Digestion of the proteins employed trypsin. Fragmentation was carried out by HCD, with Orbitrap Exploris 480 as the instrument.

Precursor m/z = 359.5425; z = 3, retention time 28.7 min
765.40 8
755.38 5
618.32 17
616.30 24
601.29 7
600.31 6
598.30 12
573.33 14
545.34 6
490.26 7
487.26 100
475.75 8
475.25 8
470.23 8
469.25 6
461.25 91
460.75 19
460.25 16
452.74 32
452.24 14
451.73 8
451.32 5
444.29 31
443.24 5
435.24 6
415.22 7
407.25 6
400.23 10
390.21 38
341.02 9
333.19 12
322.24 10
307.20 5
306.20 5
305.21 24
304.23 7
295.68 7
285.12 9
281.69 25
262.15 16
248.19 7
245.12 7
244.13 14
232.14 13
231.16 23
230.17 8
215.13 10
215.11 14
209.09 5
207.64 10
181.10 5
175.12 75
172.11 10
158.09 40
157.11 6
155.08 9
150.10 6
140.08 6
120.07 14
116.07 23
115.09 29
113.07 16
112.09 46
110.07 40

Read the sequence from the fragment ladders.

Precursor at m/z 359.5425 and 3+, hence neutral mass 1075.606 Da.

With water plus a proton (19.018) as the starting point, the y ladder from the C-terminus reads:
y1 175.12: +156.10 = R
y2 232.14: +57.02 = G
y3 333.19: +101.05 = T
y4 390.21: +57.02 = G
y5 487.26: +97.05 = P
y6 616.30: +129.04 = E
Mass difference, last y ion to MH+: 460.31 = R with the terminal +304.21

The peptide that matches is [TMTpro]-REPGTGR, with a calculated mass of 1075.606 Da.

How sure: 99%
Ion assignments: immonium R-NH3 112.09, y1-H2O 157.11, y1-NH3 158.09, y1 175.12, y2-NH3 215.11, b1^2 231.16, y2 232.14, y5^2 244.13, b2^2 295.68, intact tag 305.21, y3 333.19, y4 390.21, b6-NH3^2 443.24, y5-H2O 469.25, y5-NH3 470.23, y5 487.26, b2-NH3 573.33, y6-H2O 598.30, y6 616.30